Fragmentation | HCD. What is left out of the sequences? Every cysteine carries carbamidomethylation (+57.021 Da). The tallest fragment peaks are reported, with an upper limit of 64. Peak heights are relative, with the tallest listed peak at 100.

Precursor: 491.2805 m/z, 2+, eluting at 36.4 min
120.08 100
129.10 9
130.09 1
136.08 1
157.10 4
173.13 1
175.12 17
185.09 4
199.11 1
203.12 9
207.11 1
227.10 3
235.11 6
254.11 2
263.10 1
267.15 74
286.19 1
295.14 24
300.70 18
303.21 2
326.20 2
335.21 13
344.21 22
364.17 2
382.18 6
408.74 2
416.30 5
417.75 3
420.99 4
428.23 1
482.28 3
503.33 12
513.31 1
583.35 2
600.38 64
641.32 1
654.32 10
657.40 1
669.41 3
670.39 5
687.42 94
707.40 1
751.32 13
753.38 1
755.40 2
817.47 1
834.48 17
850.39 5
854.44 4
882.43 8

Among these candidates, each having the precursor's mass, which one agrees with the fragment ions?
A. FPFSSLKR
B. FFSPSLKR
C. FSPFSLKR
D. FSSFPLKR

B, FFSPSLKR.

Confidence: 99%
What each peak is: immonium F 120.08; int. SP-CO 157.10; y1 175.12; int. SP 185.09; int. FS-CO 207.11; int. FS 235.11; a2 267.15; y2-NH3 286.19; b2 295.14; y5^2 300.70; y2 303.21; y6-H2O^2 335.21; y6^2 344.21; b3-H2O 364.17; b3 382.18; y7-H2O^2 408.74; y3 416.30; y7^2 417.75; precursor-H2O^2 482.28; y4 503.33; y5-NH3 583.35; y5 600.38; y6-H2O 669.41; y6-NH3 670.39; y6 687.42; y7 834.48